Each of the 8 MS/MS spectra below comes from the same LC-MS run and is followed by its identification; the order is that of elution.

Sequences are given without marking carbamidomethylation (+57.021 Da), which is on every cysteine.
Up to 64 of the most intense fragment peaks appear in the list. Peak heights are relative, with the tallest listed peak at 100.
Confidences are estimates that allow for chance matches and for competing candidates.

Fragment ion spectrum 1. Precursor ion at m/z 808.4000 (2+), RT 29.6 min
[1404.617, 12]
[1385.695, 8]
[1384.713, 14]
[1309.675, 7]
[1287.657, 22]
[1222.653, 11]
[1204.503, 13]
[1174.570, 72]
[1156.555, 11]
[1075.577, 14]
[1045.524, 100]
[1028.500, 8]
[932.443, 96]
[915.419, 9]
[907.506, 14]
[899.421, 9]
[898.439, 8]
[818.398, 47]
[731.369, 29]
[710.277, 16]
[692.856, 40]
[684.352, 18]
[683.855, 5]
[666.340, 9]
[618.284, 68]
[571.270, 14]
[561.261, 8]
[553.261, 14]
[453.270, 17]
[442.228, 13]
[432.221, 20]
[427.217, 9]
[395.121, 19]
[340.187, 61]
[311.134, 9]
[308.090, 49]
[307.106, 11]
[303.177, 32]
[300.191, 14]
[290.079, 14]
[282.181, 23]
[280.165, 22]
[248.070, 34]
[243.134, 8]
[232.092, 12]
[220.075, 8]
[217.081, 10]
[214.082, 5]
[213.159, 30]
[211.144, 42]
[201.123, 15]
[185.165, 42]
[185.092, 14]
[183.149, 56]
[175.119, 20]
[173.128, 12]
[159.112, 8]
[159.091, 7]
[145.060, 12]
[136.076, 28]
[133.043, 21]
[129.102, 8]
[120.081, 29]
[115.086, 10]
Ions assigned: 175.119 -> y1, 303.177 -> y2, 432.221 -> y3, 561.261 -> y4, 618.284 -> y5, 731.369 -> y6, 818.398 -> y7, 932.443 -> y8, 1045.524 -> y9, 1174.570 -> y10, 1287.657 -> y11, 1384.713 -> y12, 692.856 -> y12^2, 145.060 -> b2, 232.092 -> b3, 442.228 -> b5, 571.270 -> b6, 684.352 -> b7, 915.419 -> y8-NH3, 1028.500 -> y9-NH3, 1156.555 -> y10-H2O, 683.855 -> y12-H2O^2, 214.082 -> b3-H2O, 311.134 -> b4-H2O, 553.261 -> b6-H2O, 666.340 -> b7-H2O, 173.128 -> int(SL-CO), 183.149 -> int(PL-CO), 185.092 -> int(SP), 201.123 -> int(SL), 211.144 -> int(PL), 243.134 -> int(LE), 340.187 -> int(PLE), 427.217 -> int(SPLE), 453.270 -> int(PLEL)
Match: SGSPLELNSLGEEQR (prob. 99%)
Bond coverage: 13 of 14

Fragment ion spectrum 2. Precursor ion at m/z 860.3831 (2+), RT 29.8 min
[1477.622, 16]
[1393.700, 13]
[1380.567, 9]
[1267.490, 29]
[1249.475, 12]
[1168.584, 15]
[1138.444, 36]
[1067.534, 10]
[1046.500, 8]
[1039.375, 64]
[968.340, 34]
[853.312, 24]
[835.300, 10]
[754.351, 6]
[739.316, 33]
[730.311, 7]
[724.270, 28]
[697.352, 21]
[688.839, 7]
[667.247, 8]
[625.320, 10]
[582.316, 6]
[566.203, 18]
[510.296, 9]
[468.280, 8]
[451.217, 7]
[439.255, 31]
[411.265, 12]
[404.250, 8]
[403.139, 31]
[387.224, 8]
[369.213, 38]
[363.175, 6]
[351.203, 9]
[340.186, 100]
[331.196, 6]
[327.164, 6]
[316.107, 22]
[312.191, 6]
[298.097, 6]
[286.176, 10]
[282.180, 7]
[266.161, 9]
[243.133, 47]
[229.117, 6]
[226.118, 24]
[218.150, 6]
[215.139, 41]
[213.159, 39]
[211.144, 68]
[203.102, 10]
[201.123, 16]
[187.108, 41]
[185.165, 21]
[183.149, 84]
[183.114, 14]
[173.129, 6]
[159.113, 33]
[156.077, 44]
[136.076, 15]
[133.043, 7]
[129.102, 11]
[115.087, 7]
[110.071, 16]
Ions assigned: 156.077 -> y1, 316.107 -> y2, 403.139 -> y3, 566.203 -> y4, 667.247 -> y5, 724.270 -> y6, 853.312 -> y7, 968.340 -> y8, 1039.375 -> y9, 1138.444 -> y10, 1267.490 -> y11, 1380.567 -> y12, 1477.622 -> y13, 739.316 -> y13^2, 243.133 -> b2, 340.186 -> b3, 582.316 -> b5, 298.097 -> y2-H2O, 835.300 -> y7-H2O, 1249.475 -> y11-H2O, 730.311 -> y13-H2O^2, 215.139 -> a2, 312.191 -> a3, 183.149 -> int(PL-CO), 201.123 -> int(EV-CO), 211.144 -> int(PL), 229.117 -> int(EV), 439.255 -> int(PLEV), 625.320 -> int(PLEVAD), 110.071 -> H immonium, 133.043 -> C(cam) immonium, 136.076 -> Y immonium
Match: IEPLEVADEGTYSCH (prob. 99%)
Bond coverage: 13 of 14

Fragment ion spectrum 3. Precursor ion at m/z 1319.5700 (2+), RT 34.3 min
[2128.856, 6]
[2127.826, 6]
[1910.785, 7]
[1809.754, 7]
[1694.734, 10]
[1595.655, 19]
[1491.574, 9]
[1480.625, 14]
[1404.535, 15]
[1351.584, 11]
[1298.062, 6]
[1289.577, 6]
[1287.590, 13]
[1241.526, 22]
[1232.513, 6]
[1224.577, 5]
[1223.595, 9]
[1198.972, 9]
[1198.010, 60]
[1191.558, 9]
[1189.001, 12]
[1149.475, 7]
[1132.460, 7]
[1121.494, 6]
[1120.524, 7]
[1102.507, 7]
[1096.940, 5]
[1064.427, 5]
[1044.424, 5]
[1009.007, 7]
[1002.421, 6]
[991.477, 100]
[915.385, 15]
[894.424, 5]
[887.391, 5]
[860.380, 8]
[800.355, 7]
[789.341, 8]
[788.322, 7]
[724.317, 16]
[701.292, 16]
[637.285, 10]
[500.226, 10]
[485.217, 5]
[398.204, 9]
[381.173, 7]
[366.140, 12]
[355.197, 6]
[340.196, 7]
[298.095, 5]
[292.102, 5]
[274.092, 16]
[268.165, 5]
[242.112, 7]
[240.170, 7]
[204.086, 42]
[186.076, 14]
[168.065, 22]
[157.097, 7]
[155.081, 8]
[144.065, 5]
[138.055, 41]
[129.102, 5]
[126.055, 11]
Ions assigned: 340.196 -> y3, 500.226 -> y4, 637.285 -> y5, 724.317 -> y6, 894.424 -> y8, 991.477 -> y9, 1120.524 -> y10, 1191.558 -> y11, 1351.584 -> y12, 1480.625 -> y13, 1595.655 -> y14, 1694.734 -> y15, 1809.754 -> y16, 1910.785 -> y17, 2127.826 -> y19, 1064.427 -> y19^2, 1149.475 -> y21^2, 1198.010 -> y22^2, 1241.526 -> y23^2, 157.097 -> b1, 398.204 -> b4, 1102.507 -> y10-H2O, 1189.001 -> y22-H2O^2, 1232.513 -> y23-H2O^2, 129.102 -> a1, 155.081 -> int(PG), 242.112 -> int(SPG), 268.165 -> int(PGL), 298.095 -> int(HC), 355.197 -> int(SPGL), 485.217 -> int(PGLGC)
Match: [Carbamyl]-LSPGLGCTDVDECAEPGLSHCHAL (prob. 99%)
Bond coverage: 19 of 23

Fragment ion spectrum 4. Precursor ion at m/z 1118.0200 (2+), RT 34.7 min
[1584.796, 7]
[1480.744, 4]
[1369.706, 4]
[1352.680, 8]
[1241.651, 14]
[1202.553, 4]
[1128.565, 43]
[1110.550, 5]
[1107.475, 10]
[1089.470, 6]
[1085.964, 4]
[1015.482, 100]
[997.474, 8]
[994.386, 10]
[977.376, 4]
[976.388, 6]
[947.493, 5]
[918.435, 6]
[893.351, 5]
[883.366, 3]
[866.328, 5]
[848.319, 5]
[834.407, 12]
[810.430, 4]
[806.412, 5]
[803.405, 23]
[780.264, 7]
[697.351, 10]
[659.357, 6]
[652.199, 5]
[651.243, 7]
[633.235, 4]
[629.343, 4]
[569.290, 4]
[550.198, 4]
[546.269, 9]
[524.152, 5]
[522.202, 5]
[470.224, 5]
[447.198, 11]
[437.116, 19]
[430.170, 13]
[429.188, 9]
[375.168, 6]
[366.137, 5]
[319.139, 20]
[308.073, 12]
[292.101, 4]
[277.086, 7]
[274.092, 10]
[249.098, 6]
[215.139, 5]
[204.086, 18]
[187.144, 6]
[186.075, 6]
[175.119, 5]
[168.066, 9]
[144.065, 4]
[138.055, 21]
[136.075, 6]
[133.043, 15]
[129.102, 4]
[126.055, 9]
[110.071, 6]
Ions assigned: 319.139 -> y2, 447.198 -> y3, 546.269 -> y4, 659.357 -> y5, 803.405 -> y7, 918.435 -> y8, 1015.482 -> y9, 1128.565 -> y10, 1241.651 -> y11, 1369.706 -> y12, 1584.796 -> y14, 215.139 -> b2, 375.168 -> b3, 522.202 -> b4, 651.243 -> b5, 866.328 -> b7, 994.386 -> b8, 1107.475 -> b9, 429.188 -> y3-H2O, 430.170 -> y3-NH3, 997.474 -> y9-H2O, 1110.550 -> y10-H2O, 1352.680 -> y12-NH3, 1480.744 -> y13-NH3, 633.235 -> b5-H2O, 848.319 -> b7-H2O, 976.388 -> b8-H2O, 977.376 -> b8-NH3, 1089.470 -> b9-H2O, 1202.553 -> b10-H2O, 187.144 -> a2, 277.086 -> int(M[Oxidation]E), 308.073 -> int(CM[Oxidation]), 437.116 -> int(CM[Oxidation]E), 470.224 -> int(PDGSL), 550.198 -> int(LCM[Oxidation]E), 569.290 -> int(PDGSLV), 110.071 -> H immonium, 133.043 -> C(cam) immonium, 136.075 -> Y immonium
Match: TLCM[Oxidation]ESQQILPDGSLVQHY (prob. 99%)
Bond coverage: 14 of 18

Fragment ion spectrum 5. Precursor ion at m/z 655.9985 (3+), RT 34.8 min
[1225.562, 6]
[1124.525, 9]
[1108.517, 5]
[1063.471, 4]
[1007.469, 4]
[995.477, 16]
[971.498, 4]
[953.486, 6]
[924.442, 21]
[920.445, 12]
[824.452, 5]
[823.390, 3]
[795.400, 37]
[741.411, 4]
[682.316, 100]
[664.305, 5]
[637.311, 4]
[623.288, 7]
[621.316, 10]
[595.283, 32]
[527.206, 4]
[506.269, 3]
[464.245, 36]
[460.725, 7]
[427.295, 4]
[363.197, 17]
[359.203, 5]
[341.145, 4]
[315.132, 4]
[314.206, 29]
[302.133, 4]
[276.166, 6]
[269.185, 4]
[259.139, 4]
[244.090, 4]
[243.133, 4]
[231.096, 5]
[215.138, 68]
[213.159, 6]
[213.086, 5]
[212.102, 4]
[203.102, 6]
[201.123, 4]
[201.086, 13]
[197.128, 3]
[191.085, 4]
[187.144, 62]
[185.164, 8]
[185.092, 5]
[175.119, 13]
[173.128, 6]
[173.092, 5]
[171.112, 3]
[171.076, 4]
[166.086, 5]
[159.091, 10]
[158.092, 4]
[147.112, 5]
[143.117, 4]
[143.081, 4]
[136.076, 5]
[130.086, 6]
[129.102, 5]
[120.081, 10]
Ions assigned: 175.119 -> y1, 276.166 -> y2, 363.197 -> y3, 464.245 -> y4, 595.283 -> y5, 682.316 -> y6, 795.400 -> y7, 924.442 -> y8, 995.477 -> y9, 1124.525 -> y10, 1225.562 -> y11, 215.138 -> b2, 314.206 -> b3, 427.295 -> b4, 741.411 -> b8, 971.498 -> b10, 158.092 -> y1-NH3, 259.139 -> y2-NH3, 664.305 -> y6-H2O, 197.128 -> b2-H2O, 824.452 -> b9-H2O, 953.486 -> b10-H2O, 187.144 -> a2, 143.117 -> int(LG-CO), 171.112 -> int(LG), 173.092 -> int(AT), 173.128 -> int(IS-CO), 185.164 -> int(LV-CO), 201.086 -> int(EA), 201.123 -> int(IS), 203.102 -> int(TE-CO), 213.086 -> int(TE-H2O), 213.159 -> int(LV), 231.096 -> int(TE), 243.133 -> int(EI), 244.090 -> int(GEG), 302.133 -> int(ATE)
Match: TLVLGEGATEAEISMTSTR (prob. 99%)
Bond coverage: 14 of 18

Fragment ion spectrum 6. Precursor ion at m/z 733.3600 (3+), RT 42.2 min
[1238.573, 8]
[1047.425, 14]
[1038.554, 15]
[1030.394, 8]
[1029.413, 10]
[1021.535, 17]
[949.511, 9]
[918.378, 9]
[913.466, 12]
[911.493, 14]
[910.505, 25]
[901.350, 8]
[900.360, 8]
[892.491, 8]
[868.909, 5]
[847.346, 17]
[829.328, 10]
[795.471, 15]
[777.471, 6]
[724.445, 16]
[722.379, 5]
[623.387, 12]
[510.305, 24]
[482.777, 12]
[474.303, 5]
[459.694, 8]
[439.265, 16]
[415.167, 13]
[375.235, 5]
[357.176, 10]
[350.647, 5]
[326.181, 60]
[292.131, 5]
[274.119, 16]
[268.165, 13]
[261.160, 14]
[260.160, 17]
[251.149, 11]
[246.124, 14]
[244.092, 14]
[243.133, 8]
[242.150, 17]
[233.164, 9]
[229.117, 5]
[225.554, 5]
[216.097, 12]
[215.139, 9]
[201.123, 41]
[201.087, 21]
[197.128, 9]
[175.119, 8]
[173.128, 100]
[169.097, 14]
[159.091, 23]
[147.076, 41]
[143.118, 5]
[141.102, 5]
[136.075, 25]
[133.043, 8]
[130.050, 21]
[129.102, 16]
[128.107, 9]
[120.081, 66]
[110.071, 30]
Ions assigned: 326.181 -> y3, 439.265 -> y4, 510.305 -> y5, 623.387 -> y6, 795.471 -> y8, 910.505 -> y9, 1038.554 -> y10, 216.097 -> b2, 847.346 -> b8, 918.378 -> b9, 1047.425 -> b10, 777.471 -> y8-H2O, 892.491 -> y9-H2O, 1021.535 -> y10-NH3, 829.328 -> b8-H2O, 900.360 -> b9-H2O, 901.350 -> b9-NH3, 1029.413 -> b10-H2O, 1030.394 -> b10-NH3, 357.176 -> int(LQD), 110.071 -> H immonium
Match: QSTGQDTEAELQDATLALHGL (prob. 99%)
Bond coverage: 11 of 20

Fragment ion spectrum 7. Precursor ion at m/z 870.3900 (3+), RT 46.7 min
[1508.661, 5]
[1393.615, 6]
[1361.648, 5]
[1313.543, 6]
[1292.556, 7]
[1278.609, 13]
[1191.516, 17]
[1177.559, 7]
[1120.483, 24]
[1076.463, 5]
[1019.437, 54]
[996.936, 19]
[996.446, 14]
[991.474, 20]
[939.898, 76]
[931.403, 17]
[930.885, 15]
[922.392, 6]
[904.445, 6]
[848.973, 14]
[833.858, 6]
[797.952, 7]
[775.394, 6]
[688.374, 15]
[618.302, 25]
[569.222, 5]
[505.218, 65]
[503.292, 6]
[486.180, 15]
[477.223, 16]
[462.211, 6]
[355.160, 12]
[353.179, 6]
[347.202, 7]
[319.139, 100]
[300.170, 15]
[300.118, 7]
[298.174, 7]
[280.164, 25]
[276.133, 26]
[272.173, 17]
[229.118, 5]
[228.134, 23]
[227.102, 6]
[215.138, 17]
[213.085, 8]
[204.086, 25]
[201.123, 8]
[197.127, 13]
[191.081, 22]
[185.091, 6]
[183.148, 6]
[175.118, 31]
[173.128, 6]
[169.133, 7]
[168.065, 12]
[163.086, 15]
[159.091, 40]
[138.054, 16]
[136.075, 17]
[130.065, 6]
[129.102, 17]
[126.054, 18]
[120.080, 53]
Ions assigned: 175.118 -> y1, 1019.437 -> y8, 1120.483 -> y9, 1191.516 -> y10, 1292.556 -> y11, 1393.615 -> y12, 833.858 -> y15^2, 939.898 -> y17^2, 996.446 -> y18^2, 191.081 -> b1, 319.139 -> b2, 505.218 -> b3, 618.302 -> b4, 930.885 -> y17-H2O^2, 163.086 -> a1, 477.223 -> a3, 185.091 -> int(PD-CO), 213.085 -> int(PD), 300.118 -> int(PDS), 300.170 -> int(WL), 486.180 -> int(PDSAD), 120.080 -> F immonium, 136.075 -> Y immonium, 159.091 -> W immonium
Match: [Carbamyl]-FQWLIPDSADTTATPTHCAYDR (prob. 90%)
Bond coverage: 12 of 21

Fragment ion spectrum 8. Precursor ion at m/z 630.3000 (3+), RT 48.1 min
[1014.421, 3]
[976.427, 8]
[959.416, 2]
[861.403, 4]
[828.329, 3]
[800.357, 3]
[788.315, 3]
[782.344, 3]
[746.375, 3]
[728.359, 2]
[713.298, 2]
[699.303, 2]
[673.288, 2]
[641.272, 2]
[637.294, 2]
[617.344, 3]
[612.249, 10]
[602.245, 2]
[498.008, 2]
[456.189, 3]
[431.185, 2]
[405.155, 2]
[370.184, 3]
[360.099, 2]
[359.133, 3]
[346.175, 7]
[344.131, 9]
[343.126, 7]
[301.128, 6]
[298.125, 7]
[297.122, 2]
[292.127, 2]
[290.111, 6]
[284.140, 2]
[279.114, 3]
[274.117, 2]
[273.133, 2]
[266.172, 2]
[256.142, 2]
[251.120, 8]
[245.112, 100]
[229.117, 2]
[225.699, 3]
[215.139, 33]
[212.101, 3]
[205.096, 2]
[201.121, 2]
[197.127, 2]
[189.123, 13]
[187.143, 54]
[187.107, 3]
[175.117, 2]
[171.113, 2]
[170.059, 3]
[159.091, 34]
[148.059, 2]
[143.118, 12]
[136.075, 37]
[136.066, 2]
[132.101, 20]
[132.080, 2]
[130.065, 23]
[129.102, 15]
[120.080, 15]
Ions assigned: 132.101 -> y1, 189.123 -> y2, 617.344 -> y5, 746.375 -> y6, 861.403 -> y7, 976.427 -> y8, 215.139 -> b2, 346.175 -> b3, 637.294 -> b6, 800.357 -> b7, 171.113 -> y2-H2O, 728.359 -> y6-H2O, 959.416 -> y8-NH3, 197.127 -> b2-H2O, 782.344 -> b7-H2O, 187.143 -> a2, 201.121 -> int(LD-CO), 205.096 -> int(FG), 229.117 -> int(LD), 251.120 -> int(MF-CO), 273.133 -> int(NW-CO), 274.117 -> int(FGS-H2O), 279.114 -> int(MF), 292.127 -> int(FGS), 301.128 -> int(NW), 360.099 -> int(DDE), 120.080 -> F immonium, 136.075 -> Y immonium, 159.091 -> W immonium
Match: TLMFGSYLDDEKNWGL (prob. 99%)
Bond coverage: 10 of 15

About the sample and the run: The sample was sourced from Homo sapiens. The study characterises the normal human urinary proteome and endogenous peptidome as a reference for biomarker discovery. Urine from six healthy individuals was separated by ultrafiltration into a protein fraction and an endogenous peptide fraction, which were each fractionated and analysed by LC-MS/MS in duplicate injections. Sample details: material: urine; clinical group: healthy; extract: protein fraction (ultrafiltration retentate, digested); fraction: fraction 3-5; method: LC-MS/MS, Q Exactive. Fragmentation type: HCD.